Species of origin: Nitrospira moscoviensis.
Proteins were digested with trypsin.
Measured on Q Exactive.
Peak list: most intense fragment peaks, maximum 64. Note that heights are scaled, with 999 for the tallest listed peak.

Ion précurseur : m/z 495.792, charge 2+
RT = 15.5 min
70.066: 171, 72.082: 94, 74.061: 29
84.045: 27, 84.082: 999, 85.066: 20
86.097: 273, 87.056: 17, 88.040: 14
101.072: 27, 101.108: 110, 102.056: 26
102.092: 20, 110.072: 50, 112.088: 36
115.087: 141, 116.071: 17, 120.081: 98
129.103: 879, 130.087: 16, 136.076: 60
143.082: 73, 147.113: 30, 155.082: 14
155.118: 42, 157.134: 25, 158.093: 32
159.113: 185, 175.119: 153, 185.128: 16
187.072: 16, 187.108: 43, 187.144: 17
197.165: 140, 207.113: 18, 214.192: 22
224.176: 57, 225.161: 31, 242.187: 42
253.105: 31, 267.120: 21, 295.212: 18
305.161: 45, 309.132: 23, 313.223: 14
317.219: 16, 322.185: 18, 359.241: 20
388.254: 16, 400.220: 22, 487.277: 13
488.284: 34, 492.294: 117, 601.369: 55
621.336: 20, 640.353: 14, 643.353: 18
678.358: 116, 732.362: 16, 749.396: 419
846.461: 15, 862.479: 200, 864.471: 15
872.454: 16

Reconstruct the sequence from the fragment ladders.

The precursor at m/z 495.792 with charge 2+ has a neutral mass of 989.569 Da.

The y series goes from the C-terminus, and its starting value is water plus a proton (19.018):
y1 175.119: +156.101 = R
y2 322.185: +147.066 = F
y4 492.294: +170.109 = a mass that would fit A + V, or G + L/I
y5 621.336: +129.042 = E
y6 678.358: +57.022 = G
y7 749.396: +71.038 = A
y8 862.479: +113.083 = L/I
Between the last y ion and the whole peptide (MH+): 128.10 = K

Reading the b ions from the N-terminus, with a proton (1.007) as the start:
b2 242.187: +241.180 = a mass that would fit K + L/I
b3 313.223: +71.036 = A

What the steps support is KLAGE[170.109]FR; they leave the rest open. L is written for L/I.

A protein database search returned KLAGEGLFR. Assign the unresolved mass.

- GL: calculated 170.106, observed 170.109
Calculated mass 989.566 Da; observed 989.569 Da.

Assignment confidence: 0.99
What each peak is: 84.045 Imm-E-18, 84.082 Imm-K-17, 86.097 Imm-L/I, 101.108 a1, 102.056 Imm-E, 112.088 Imm-R-17, 120.081 Imm-F, 158.093 y1-17, 175.119 y1, 214.192 a2, 224.176 b2-18, 225.161 b2-17, 242.187 b2, 295.212 b3-18, 305.161 y2-17, 313.223 b3, 322.185 y2, 400.220 b8-17^2+, 487.277 prec-17^2+, 492.294 y4, 621.336 y5, 678.358 y6, 732.362 y7-17, 749.396 y7, 862.479 y8